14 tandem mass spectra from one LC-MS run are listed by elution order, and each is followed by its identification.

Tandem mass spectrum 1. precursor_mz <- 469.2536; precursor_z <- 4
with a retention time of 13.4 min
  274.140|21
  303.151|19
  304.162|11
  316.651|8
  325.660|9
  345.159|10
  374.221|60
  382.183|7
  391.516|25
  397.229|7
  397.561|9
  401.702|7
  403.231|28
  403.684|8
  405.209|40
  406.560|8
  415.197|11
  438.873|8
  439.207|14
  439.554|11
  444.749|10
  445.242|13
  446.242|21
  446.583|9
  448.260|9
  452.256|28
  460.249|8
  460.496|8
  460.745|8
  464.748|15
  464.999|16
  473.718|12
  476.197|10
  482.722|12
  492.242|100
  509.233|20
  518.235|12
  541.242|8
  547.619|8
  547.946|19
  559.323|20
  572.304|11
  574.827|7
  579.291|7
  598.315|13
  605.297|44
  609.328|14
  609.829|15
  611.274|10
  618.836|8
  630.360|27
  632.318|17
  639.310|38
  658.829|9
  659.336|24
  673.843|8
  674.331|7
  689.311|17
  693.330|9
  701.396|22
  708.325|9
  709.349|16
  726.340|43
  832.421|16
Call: SKQTLHDKPISFSTER
Certainty: fairly high, 90%
Not ruled out: -
Source protein: DNA gyrase subunit B (gyrB, O33367)
Peak identities: 304.162 = y2 | 405.209 = y3 | 439.554 = y11 3+ | 445.242 = b4 | 460.745 = b8-H2O 2+ | 464.748 = precursor-H2O 4+ | 464.999 = precursor-NH3 4+ | 492.242 = y4 | 574.827 = b10 2+ | 609.328 = b11-H2O 2+ | 609.829 = b11-NH3 2+ | 639.310 = y5 | 658.829 = y11 2+ | 708.325 = y6-H2O | 726.340 = y6
Another precursor seems to contribute: SHHNVGGLPETMK [z=3] - 476.197 = b4 | 605.297 = y5 | 689.311 = b7 | 832.421 = y8

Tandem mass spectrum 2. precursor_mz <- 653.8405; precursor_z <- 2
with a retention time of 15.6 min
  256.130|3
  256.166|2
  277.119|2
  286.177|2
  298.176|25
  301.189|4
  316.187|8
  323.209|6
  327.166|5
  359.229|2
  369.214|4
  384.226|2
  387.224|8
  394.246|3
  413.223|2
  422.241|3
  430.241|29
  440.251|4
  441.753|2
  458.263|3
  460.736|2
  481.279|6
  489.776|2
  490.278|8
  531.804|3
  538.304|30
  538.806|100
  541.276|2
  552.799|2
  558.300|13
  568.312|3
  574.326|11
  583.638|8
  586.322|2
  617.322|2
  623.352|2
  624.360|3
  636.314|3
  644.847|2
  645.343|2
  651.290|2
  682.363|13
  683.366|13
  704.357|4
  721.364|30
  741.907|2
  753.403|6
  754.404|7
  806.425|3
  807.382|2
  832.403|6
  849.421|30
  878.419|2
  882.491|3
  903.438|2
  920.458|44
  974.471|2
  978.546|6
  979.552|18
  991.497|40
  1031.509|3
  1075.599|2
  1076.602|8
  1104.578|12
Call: TTLAAQYQPSAR
Certainty: high, 99%
Not ruled out: -
Source protein: Transporter (MXAN_6976, Q1CWY2)
Peak identities: 256.130 = PSA internal | 256.166 = LAA internal | 286.177 = TLA internal | 298.176 = b3-H2O | 316.187 = b3 | 359.229 = a4 | 369.214 = b4-H2O | 384.226 = LAAQ internal | 387.224 = b4 | 430.241 = y4 | 440.251 = b5-H2O | 458.263 = b5 | 460.736 = y8 2+ | 541.276 = y5-NH3 | 552.799 = y10 2+ | 558.300 = y5 | 568.312 = b6-H2O | 586.322 = b6 | 721.364 = y6 | 832.403 = y7-NH3 | 849.421 = y7 | 903.438 = y8-NH3 | 920.458 = y8 | 974.471 = y9-NH3 | 991.497 = y9 | 1104.578 = y10

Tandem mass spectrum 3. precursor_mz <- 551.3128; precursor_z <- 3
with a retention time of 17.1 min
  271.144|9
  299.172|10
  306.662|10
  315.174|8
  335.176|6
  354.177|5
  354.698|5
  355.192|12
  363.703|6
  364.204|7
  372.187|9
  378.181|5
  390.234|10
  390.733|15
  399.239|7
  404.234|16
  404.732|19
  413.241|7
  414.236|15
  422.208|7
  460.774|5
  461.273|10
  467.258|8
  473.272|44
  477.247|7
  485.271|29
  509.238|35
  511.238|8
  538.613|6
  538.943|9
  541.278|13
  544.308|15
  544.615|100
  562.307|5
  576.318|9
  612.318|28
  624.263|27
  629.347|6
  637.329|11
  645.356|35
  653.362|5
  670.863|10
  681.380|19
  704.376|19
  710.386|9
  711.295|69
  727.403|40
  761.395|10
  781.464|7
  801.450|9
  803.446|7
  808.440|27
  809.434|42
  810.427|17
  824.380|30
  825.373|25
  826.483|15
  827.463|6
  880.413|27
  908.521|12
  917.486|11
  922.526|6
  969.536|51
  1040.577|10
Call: VVLGDKAPAGVTAPAASK
Certainty: fairly high, 90%
Not ruled out: -
Source protein: Peptidyl-prolyl cis-trans isomerase (MXAN_3763, Q1D5X8)
Peak identities: 364.204 = y8-NH3 2+ | 372.187 = GDKA internal | 390.733 = b8 2+ | 414.236 = LGDK internal | 473.272 = y5 | 485.271 = y11 2+ | 544.308 = y6 | 576.318 = y13-NH3 2+ | 645.356 = y7 | 670.863 = y15 2+ | 727.403 = y16 2+ | 801.450 = y9 | 908.521 = b10 | 969.536 = y11 | 1040.577 = y12

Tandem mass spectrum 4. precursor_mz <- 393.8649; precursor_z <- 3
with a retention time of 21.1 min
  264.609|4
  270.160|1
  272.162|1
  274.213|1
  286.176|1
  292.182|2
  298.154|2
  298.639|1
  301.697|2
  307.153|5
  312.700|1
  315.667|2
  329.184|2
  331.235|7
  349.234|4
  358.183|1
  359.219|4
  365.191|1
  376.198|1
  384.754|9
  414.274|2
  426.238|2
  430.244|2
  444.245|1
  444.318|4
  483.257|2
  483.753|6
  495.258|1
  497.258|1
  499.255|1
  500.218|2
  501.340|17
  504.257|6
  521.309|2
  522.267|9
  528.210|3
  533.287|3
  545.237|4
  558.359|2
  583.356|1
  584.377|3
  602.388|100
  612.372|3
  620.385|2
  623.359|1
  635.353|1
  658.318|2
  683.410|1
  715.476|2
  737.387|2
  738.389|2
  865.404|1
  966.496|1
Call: WKDDLEFAR
Certainty: fairly high, 90%
Not ruled out: -
Source protein: Lipoxygenase family protein (MXAN_1744, Q1DBH9)
Peak identities: 264.609 = b4-NH3 2+ | 298.154 = b2-NH3 | 376.198 = y3-NH3 | 497.258 = y8 2+ | 504.257 = y4-H2O | 522.267 = y4 | 528.210 = b4-NH3 | 545.237 = b4 | 635.353 = y5 | 658.318 = b5 | 865.404 = y7

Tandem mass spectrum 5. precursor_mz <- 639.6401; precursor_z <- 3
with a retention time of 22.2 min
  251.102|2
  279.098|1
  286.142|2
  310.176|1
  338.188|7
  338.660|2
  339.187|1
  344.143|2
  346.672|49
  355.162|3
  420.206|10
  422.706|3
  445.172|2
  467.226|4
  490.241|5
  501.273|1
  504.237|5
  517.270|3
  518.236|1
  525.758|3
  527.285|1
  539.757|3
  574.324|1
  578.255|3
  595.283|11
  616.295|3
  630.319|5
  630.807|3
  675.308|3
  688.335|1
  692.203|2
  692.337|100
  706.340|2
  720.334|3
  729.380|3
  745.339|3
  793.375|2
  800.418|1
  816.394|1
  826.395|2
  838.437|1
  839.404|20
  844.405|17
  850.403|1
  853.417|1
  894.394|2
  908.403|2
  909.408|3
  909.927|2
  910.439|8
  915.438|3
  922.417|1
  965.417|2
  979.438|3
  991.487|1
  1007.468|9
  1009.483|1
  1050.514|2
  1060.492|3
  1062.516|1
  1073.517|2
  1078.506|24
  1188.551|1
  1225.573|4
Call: VGESKDIDYAFPQEYR
Certainty: high, 99%
Not ruled out: -
Source protein: Trigger factor (tig, Q1DAT1)
Peak identities: 251.102 = DY-CO internal | 279.098 = DY internal | 286.142 = b3 | 344.143 = DID internal | 346.672 = y5 2+ | 355.162 = b4-H2O | 420.206 = y6 2+ | 422.706 = b8 2+ | 467.226 = y3 | 501.273 = b5 | 504.237 = b9 2+ | 539.757 = b10 2+ | 578.255 = y4-NH3 | 595.283 = y4 | 616.295 = b6 | 675.308 = y5-NH3 | 692.337 = y5 | 729.380 = b7 | 816.394 = y13 2+ | 826.395 = b8-H2O | 839.404 = y6 | 844.405 = b8 | 910.439 = y7 | 1007.468 = b9 | 1050.514 = a10 | 1060.492 = b10-H2O | 1078.506 = b10 | 1225.573 = b11

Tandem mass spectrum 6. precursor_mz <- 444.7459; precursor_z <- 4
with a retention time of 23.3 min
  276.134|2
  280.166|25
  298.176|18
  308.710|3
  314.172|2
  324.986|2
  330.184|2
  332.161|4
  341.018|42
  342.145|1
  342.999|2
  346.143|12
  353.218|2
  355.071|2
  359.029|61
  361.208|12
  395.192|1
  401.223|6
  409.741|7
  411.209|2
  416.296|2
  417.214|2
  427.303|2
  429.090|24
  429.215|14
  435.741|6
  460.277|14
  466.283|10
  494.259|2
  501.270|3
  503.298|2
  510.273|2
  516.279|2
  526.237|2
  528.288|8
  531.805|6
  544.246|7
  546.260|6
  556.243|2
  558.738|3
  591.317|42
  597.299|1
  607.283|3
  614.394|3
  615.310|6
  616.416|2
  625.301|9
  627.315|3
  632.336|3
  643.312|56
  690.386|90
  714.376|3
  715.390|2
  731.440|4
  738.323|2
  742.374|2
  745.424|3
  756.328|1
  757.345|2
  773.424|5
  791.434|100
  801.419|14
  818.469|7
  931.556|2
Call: SDKAVNVMLSDTVLKR
Certainty: fairly high, 90%
Not ruled out: -
Source protein: Adenylate cyclase (MXAN_3956, Q1D5D7)
Peak identities: 308.710 = y5 2+ | 401.223 = y7-NH3 2+ | 409.741 = y7 2+ | 416.296 = y3 | 466.283 = y8 2+ | 501.270 = b5 | 531.805 = y9 2+ | 597.299 = b6-H2O | 615.310 = b6 | 616.416 = y5 | 714.376 = b7 | 731.440 = y6 | 801.419 = b15 2+ | 818.469 = y7 | 931.556 = y8

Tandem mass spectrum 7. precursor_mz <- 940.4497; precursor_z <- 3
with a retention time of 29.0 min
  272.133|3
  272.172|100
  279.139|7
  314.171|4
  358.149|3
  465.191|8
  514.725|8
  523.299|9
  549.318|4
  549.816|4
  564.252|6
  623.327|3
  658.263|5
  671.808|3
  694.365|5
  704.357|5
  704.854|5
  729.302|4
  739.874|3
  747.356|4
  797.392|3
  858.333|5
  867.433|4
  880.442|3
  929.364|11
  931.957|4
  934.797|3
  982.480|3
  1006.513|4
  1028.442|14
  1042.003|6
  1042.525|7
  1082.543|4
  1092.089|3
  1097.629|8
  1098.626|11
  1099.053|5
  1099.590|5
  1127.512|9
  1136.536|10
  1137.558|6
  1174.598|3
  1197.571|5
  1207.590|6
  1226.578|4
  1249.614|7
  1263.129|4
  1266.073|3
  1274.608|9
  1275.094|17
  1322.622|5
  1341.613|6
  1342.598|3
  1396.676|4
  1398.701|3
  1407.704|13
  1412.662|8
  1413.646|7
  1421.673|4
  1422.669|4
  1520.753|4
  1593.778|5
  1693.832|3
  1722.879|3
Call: YGHDNAAEAVVVDAPLDTTWAHVDPR
Certainty: high, 99%
Not ruled out: -
Source protein: Methyltransferase type 12 domain-containing protein (MXAN_4620, Q1D3I5)
Peak identities: 272.172 = y2 | 314.171 = VVD internal | 358.149 = b3 | 465.191 = b9 2+ | 514.725 = b10 2+ | 564.252 = b11 2+ | 623.327 = y5 | 658.263 = b6 | 694.365 = y6 | 704.357 = y12 2+ | 704.854 = y12 2+ M+1 | 729.302 = b7 | 739.874 = y13 2+ | 797.392 = y14 2+ | 858.333 = b8 | 880.442 = y7 | 929.364 = b9 | 1028.442 = b10 | 1082.543 = y9 | 1127.512 = b11 | 1197.571 = y10 | 1226.578 = b12 | 1266.073 = b24-NH3 2+ | 1274.608 = b24 2+ | 1341.613 = b13 | 1407.704 = y12 | 1412.662 = b14 | 1593.778 = y14

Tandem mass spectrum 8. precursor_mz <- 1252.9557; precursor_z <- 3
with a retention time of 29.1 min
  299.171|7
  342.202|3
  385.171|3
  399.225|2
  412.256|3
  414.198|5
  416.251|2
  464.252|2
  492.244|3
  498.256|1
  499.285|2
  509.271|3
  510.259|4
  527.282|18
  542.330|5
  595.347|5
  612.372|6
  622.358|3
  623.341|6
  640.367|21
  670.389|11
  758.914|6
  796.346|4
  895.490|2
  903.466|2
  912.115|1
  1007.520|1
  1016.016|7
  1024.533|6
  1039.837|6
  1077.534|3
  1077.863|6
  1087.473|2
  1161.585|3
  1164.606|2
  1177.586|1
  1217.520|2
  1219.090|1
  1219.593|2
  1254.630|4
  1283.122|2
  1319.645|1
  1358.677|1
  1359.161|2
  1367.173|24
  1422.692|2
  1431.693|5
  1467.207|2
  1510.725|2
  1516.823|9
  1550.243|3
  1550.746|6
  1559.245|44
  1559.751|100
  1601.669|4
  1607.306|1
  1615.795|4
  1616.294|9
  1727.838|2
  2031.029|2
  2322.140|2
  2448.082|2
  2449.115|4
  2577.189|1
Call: LDLGQLPSAEPAGADSGFPGASSDPVRPGPQDGAPGAGLK
Certainty: fairly high, 90%
Not ruled out: -
Source protein: Sigma-54 dependent DNA-binding reponse regulator (MXAN_3811, Q1D5T0)
Peak identities: 299.171 = LGQ internal | 342.202 = b3 | 385.171 = PSAE internal | 399.225 = b4 | 412.256 = LGQL internal | 414.198 = DLGQ internal | 499.285 = a5 | 509.271 = b5-H2O | 510.259 = b5-NH3 | 527.282 = b5 | 542.330 = y6 | 612.372 = a6 | 622.358 = b6-H2O | 623.341 = b6-NH3 | 640.367 = b6 | 670.389 = y8 | 758.914 = y16 2+ | 895.490 = b9 | 903.466 = y19 2+ | 1016.016 = y22 2+ | 1024.533 = b10 | 1161.585 = y25 2+ | 1164.606 = y13 | 1219.090 = y26 2+ | 1219.593 = y26 2+ M+1 | 1283.122 = y28 2+ | 1367.173 = y30 2+ | 1422.692 = b30 2+ | 1431.693 = y31 2+ | 1467.207 = y32 2+ | 1510.725 = y33 2+ | 1516.823 = y16 | 1550.243 = y34-H2O 2+ | 1550.746 = y34-NH3 2+ | 1559.245 = y34 2+ | 1559.751 = y34 2+ M+1 | 1615.795 = y35 2+ | 1616.294 = y35 2+ M+1 | 2031.029 = y22 | 2322.140 = y25

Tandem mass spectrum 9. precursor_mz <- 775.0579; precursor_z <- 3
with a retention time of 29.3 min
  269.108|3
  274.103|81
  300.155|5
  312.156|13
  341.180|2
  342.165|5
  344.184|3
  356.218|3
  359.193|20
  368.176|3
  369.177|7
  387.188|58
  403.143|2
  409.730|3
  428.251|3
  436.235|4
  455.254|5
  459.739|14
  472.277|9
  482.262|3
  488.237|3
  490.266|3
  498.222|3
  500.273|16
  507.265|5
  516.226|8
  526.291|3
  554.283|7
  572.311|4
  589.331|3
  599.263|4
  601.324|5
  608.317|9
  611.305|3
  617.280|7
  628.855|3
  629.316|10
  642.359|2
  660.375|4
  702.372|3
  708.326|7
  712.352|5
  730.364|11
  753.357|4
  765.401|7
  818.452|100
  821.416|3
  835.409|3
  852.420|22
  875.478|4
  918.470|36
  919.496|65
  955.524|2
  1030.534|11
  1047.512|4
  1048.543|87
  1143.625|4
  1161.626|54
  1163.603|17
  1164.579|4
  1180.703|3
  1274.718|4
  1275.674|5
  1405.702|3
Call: [Gln->pyro-Glu]-QQGQKEAVPVDLEPLGNDQFK
Certainty: fairly high, 85%
Not ruled out: -
Source protein: Biotin/lipoic acid binding domain protein (MXAN_1110, Q1DDA3)
Peak identities: 300.155 = EAV internal | 312.156 = PVD internal | 368.176 = b7-H2O 2+ | 428.251 = KEAV internal | 459.739 = y8 2+ | 554.283 = PVDLE internal | 629.316 = y11-H2O 2+ | 708.326 = y6 | 753.357 = b7 | 821.416 = y7 | 852.420 = b8 | 918.470 = y8 | 1030.534 = b10-H2O | 1047.512 = y9 | 1048.543 = b10 | 1405.702 = b13

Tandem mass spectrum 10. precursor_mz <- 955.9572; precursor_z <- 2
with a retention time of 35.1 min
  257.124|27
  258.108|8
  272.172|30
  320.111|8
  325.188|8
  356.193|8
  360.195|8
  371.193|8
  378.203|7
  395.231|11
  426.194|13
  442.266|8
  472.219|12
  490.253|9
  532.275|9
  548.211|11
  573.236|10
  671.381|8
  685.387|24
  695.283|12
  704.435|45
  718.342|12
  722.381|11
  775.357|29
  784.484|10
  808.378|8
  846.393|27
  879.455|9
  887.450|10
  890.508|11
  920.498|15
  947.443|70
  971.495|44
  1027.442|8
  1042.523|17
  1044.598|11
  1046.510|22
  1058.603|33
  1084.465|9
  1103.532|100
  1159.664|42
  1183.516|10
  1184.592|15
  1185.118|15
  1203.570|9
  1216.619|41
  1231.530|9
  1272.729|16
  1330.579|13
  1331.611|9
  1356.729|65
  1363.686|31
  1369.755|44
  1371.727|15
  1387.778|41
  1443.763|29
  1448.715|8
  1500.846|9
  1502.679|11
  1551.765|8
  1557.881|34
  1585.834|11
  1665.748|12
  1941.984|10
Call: LDMGMFLGVTAGSTEEPR
Certainty: high, 99%
Not ruled out: -
Source protein: Probable cytosol aminopeptidase (pepA, Q1D2K4)
Peak identities: 272.172 = y2 | 320.111 = MGM internal | 695.283 = b6 | 718.342 = y6 | 775.357 = y7 | 808.378 = b7 | 846.393 = y8 | 947.443 = y9 | 1046.510 = y10 | 1103.532 = y11 | 1216.619 = y12 | 1363.686 = y13 | 1551.765 = y15 | 1665.748 = y16-NH3

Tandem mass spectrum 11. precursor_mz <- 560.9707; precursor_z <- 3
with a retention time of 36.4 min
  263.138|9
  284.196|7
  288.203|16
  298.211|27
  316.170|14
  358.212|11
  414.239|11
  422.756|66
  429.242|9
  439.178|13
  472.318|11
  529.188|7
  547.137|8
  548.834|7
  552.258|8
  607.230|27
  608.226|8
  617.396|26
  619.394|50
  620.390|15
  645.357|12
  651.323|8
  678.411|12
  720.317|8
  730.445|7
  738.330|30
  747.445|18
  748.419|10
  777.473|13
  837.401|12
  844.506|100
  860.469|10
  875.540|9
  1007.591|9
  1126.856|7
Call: EGPPEDLVPQFALIR
Certainty: fairly high, 90%
Not ruled out: -
Source protein: DNA polymerase I (polA, Q1D7R1)
Peak identities: 288.203 = y2 | 298.211 = ALI internal | 414.239 = y7-NH3 2+ | 422.756 = y7 2+ | 607.230 = b6-H2O | 619.394 = y5 | 720.317 = b7-H2O | 738.330 = b7 | 747.445 = y6 | 837.401 = b8 | 844.506 = y7

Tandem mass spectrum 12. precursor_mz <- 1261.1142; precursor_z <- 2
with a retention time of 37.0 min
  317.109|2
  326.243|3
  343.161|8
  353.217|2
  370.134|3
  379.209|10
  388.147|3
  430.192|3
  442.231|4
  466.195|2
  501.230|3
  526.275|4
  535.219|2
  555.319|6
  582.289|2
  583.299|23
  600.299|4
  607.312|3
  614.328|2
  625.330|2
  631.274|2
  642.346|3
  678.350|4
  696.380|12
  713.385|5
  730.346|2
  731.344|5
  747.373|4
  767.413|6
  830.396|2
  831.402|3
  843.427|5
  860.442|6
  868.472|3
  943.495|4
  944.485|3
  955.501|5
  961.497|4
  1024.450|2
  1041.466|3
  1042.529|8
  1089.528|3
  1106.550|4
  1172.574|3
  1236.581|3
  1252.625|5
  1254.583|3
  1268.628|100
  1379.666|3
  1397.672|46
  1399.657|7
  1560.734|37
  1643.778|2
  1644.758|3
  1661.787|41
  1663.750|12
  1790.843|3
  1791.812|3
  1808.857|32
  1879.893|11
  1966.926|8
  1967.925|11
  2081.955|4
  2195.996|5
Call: LVLNDSAFTYEPESSTALGFGFR
Certainty: high, 99%
Not ruled out: -
Source protein: Elongation factor 4 (lepA, Q1D6M1)
Peak identities: 317.109 = NDS internal | 326.243 = b3 | 343.161 = LND internal | 379.209 = y3 | 388.147 = NDSA internal | 430.192 = LNDS internal | 442.231 = VLND internal | 526.275 = y4 | 555.319 = b5 | 583.299 = y5 | 625.330 = b6-NH3 | 642.346 = b6 | 696.380 = y6 | 713.385 = b7 | 767.413 = y7 | 831.402 = y15 2+ | 843.427 = b8-NH3 | 860.442 = b8 | 868.472 = y8 | 943.495 = b9-H2O | 944.485 = b9-NH3 | 955.501 = y9 | 961.497 = b9 | 1041.466 = y19 2+ | 1042.529 = y10 | 1106.550 = b10-H2O | 1236.581 = b11-NH3 | 1252.625 = precursor-NH3 2+ | 1268.628 = y12 | 1379.666 = y13-H2O | 1397.672 = y13 | 1560.734 = y14 | 1643.778 = y15-H2O | 1644.758 = y15-NH3 | 1661.787 = y15 | 1790.843 = y16-H2O | 1791.812 = y16-NH3 | 1808.857 = y16 | 1879.893 = y17 | 1966.926 = y18 | 1967.925 = y18 M+1 | 2081.955 = y19 | 2195.996 = y20

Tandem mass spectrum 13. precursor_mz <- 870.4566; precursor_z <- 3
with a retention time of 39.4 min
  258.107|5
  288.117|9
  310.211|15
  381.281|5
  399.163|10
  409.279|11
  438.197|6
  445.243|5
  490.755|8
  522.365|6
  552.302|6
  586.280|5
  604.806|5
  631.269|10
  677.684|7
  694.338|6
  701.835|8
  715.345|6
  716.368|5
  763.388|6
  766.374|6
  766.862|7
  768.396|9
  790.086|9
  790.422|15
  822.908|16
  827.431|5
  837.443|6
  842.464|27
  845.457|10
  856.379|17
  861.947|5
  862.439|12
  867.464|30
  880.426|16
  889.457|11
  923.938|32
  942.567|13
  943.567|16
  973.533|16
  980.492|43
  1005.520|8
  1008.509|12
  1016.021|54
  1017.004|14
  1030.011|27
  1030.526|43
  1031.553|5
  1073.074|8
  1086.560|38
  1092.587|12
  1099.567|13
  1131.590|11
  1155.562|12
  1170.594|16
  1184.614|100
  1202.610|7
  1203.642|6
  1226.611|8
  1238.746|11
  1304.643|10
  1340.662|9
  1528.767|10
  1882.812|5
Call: LQPVIVLSDLEMPGLDGVELC[Carbamidomethyl]RR
Certainty: fairly high, 90%
Not ruled out: -
Source protein: Response regulator/adenylate cyclase (MXAN_7396, Q1CVS0)
Peak identities: 310.211 = PVI internal | 409.279 = PVIV internal | 445.243 = y7 2+ | 522.365 = PVIVL internal | 766.374 = y13 2+ | 790.086 = y21 3+ | 790.422 = y21 3+ M+1 | 822.908 = y14 2+ | 880.426 = y15 2+ | 889.457 = y7 | 923.938 = y16 2+ | 980.492 = y17 2+ | 1030.011 = y18 2+ | 1086.560 = y19 2+ | 1099.567 = y9-H2O | 1184.614 = y21 2+

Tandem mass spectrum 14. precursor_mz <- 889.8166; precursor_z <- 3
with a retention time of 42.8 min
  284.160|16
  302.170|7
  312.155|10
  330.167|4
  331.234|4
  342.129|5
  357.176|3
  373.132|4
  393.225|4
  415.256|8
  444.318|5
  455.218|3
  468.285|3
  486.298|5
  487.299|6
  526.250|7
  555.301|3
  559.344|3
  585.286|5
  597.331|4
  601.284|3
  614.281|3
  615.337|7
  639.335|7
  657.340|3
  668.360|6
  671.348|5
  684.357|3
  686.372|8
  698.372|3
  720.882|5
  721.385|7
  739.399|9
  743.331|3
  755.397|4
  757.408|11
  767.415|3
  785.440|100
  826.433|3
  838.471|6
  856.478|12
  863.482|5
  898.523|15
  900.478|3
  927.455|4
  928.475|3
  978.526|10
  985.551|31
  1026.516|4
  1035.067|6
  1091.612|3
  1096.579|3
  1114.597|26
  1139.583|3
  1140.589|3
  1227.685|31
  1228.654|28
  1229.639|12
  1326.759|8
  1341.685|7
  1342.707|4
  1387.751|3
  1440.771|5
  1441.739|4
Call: TTVLAEAAVEQDLVIESIPEDLALK
Certainty: high, 99%
Not ruled out: -
Source protein: 3-hydroxyacyl-CoA dehydrogenase (MXAN_2179, Q1DAC1)
Peak identities: 284.160 = b3-H2O | 302.170 = b3 | 312.155 = IES-H2O internal | 330.167 = IES internal | 331.234 = y3 | 342.129 = PED internal | 357.176 = VEQ internal | 393.225 = y7 2+ | 415.256 = b4 | 444.318 = y4 | 468.285 = b5-H2O | 486.298 = b5 | 526.250 = PEDLA internal | 559.344 = y5 | 597.331 = b6-H2O | 615.337 = b6 | 639.335 = PEDLAL internal | 668.360 = b7-H2O | 686.372 = b7 | 739.399 = b8-H2O | 757.408 = b8 | 785.440 = y7 | 838.471 = b9-H2O | 856.478 = b9 | 898.523 = y8 | 985.551 = y9 | 1096.579 = y10-H2O | 1114.597 = y10 | 1227.685 = y11 | 1326.759 = y12 | 1341.685 = b13 | 1440.771 = b14

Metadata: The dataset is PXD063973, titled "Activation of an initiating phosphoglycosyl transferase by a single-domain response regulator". Derived from Myxococcus xanthus DK 1622. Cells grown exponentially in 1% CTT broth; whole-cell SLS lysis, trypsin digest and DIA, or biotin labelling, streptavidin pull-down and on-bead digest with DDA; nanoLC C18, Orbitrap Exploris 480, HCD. The digestion used trypsin. Setup: Orbitrap Exploris 480, HCD.